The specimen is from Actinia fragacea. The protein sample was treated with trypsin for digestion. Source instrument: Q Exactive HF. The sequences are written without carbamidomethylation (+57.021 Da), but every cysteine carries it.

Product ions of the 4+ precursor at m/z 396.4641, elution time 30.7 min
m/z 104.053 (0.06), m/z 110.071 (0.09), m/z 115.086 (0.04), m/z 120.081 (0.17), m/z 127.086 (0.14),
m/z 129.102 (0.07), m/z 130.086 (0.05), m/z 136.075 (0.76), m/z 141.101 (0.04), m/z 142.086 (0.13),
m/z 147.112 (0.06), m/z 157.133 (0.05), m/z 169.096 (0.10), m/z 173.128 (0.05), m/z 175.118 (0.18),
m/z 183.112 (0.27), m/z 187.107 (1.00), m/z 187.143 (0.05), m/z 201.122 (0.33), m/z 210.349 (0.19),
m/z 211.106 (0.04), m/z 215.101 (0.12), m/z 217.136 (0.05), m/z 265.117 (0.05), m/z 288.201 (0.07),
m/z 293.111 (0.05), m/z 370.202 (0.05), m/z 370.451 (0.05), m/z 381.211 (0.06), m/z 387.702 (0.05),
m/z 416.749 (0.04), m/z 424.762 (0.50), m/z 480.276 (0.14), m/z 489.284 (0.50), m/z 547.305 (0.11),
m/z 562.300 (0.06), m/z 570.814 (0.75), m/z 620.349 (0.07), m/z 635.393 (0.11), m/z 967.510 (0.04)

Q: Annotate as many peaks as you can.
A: 110.071 -> H immonium, 136.075 -> Y immonium, 175.118 -> y1, 187.107 -> a2, 215.101 -> b2, 265.117 -> int(YE-CO), 288.201 -> y2, 293.111 -> int(YE), 424.762 -> y7 2+, 480.276 -> y8-H2O 2+, 489.284 -> y8 2+, 562.300 -> y9-NH3 2+, 570.814 -> y9 2+, 620.349 -> y10 2+, 635.393 -> y5

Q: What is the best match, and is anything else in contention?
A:
- DVEVYEGRPIHIR: secure

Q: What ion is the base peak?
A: You are looking at a2 at m/z 187.107, which corresponds to the first 2 residues (DV), charge 1+, minus CO.

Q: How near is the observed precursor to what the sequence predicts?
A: The error is +0.6 ppm, given a calculated m/z of 396.4639.

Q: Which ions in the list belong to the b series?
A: b2.

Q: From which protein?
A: Ankyrin-3-like (LOC116290152, A0A6P8H994, Actinia tenebrosa), residues 1322 to 1334 (other genes whose proteins hold it: 1).